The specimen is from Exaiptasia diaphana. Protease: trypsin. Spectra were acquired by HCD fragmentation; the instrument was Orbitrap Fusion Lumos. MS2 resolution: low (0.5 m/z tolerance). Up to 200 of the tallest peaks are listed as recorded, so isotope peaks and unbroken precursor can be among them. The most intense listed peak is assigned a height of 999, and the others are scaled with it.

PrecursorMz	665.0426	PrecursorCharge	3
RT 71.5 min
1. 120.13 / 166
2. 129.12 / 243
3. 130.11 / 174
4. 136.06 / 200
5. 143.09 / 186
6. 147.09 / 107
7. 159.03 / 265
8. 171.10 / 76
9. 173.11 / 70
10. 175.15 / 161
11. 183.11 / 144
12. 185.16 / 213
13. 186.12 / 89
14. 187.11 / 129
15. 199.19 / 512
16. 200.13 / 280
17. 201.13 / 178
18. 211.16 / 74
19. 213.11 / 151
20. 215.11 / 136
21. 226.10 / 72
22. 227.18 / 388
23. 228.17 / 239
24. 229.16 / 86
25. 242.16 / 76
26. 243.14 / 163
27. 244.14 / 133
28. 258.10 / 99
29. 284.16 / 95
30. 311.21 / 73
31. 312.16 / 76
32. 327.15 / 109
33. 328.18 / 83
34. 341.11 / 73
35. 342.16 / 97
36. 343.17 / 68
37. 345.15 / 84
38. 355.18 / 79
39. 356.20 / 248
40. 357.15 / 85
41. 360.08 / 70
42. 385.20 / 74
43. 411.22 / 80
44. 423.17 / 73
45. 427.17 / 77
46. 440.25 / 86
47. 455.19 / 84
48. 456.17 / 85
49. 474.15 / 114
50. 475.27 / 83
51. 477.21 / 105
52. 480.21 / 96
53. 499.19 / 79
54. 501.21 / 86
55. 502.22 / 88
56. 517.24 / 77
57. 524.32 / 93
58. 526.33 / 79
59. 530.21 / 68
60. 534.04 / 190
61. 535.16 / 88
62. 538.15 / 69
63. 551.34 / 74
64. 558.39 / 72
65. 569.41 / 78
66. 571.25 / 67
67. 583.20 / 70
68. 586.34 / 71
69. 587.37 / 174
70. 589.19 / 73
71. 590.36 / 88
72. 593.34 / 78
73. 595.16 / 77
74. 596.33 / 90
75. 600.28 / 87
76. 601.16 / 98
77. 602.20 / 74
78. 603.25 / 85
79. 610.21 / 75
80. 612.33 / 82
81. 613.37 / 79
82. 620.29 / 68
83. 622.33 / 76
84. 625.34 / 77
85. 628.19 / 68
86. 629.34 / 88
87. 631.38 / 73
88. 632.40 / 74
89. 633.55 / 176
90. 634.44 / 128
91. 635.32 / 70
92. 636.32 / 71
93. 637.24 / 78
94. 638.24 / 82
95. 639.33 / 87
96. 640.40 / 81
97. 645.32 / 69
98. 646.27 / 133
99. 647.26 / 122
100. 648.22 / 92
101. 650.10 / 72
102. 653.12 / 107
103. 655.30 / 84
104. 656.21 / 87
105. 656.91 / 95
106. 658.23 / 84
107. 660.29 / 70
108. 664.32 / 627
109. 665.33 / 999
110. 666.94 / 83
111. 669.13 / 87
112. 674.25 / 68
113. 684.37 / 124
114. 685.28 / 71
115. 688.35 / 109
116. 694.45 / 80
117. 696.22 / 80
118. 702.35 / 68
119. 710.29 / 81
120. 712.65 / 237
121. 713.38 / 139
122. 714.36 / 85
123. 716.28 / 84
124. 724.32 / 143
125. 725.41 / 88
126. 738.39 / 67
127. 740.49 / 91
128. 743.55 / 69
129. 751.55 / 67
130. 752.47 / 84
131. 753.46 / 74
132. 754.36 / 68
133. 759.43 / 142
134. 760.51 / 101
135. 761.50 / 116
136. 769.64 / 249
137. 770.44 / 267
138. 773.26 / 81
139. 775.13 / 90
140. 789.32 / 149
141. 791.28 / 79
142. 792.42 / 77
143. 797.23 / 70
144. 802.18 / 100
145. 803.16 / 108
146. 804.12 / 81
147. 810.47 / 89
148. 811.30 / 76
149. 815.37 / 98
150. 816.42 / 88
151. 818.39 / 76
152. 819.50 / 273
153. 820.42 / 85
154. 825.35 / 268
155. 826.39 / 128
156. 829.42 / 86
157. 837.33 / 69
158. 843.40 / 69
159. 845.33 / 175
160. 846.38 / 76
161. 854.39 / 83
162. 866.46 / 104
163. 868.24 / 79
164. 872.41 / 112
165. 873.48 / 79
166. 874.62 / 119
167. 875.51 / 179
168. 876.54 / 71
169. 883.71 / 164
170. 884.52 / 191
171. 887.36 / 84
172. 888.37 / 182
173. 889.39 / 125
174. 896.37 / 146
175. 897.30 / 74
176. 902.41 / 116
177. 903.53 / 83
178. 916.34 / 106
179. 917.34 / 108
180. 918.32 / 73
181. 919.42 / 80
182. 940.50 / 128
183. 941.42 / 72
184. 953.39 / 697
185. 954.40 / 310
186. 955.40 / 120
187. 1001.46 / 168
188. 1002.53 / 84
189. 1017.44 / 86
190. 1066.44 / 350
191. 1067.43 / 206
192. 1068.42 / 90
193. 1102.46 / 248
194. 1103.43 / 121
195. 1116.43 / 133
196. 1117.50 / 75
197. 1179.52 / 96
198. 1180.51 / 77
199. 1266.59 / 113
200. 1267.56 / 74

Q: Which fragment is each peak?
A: 175.15 y1 +R, 345.15 y3 +AV, 474.15 y4 +E, 587.37 y5 +L, 724.32 y6 +H, 825.35 y7 +T, 896.37 y8 +A, 953.39 y9 +G, 477.21 y9^2+, 1066.44 y10 +L, 1179.52 y11 +L, 590.36 y11^2+, 1266.59 y12 +S, 684.37 y13^2+ +T, 712.65 y14^2+ +G, 769.64 y15^2+ +N, 819.50 y16^2+ +V, 940.50 y18^2+ +LE, 227.18 b2 +IL, 356.20 b3 +E, 455.19 b4 +V, 199.19 a2, 357.15 b3 M+1, 725.41 y6 M+1, 826.39 y7 M+1, 897.30 y8 M+1, 954.40 y9 M+1, 1067.43 y10 M+1, 1180.51 y11 M+1, 1267.56 y12 M+1

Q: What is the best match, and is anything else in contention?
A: ILEVNGTSLLGATHLEAVR (prob. 99%)

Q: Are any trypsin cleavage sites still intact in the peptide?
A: The peptide contains none.